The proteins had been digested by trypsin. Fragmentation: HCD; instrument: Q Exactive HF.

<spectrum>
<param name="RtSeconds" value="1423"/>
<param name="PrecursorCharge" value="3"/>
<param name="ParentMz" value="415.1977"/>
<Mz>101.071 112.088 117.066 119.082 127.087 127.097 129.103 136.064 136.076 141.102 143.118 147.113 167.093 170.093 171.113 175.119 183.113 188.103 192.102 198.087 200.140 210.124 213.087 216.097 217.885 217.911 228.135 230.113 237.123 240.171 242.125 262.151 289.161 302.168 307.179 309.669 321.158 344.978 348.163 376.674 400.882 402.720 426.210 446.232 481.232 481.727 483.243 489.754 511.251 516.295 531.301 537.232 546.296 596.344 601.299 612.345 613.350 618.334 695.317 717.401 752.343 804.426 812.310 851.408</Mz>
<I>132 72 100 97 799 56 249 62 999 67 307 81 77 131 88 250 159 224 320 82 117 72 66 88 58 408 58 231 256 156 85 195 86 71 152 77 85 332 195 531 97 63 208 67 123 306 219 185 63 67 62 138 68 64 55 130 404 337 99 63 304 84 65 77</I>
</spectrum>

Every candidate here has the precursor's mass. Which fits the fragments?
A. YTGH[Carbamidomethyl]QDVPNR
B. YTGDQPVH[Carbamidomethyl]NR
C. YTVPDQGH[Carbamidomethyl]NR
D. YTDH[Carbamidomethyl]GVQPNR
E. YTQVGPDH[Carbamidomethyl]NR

Answer: E
Series b and y, matched ions: 2 for A, 4 for B, 4 for C, 4 for D and 10 for E.

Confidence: fairly high, 90%
Explained peaks: [(175.119, "y1"), (289.161, "y2"), (483.243, "y3"), (242.125, "y3^2+"), (695.317, "y5"), (348.163, "y5^2+"), (752.343, "y6"), (376.674, "y6^2+"), (851.408, "y7"), (426.210, "y7^2+"), (481.232, "y8-H2O^2+"), (481.727, "y8-NH3^2+"), (237.123, "a2"), (101.071, "immonium Q"), (112.088, "immonium R-NH3"), (136.076, "immonium Y")]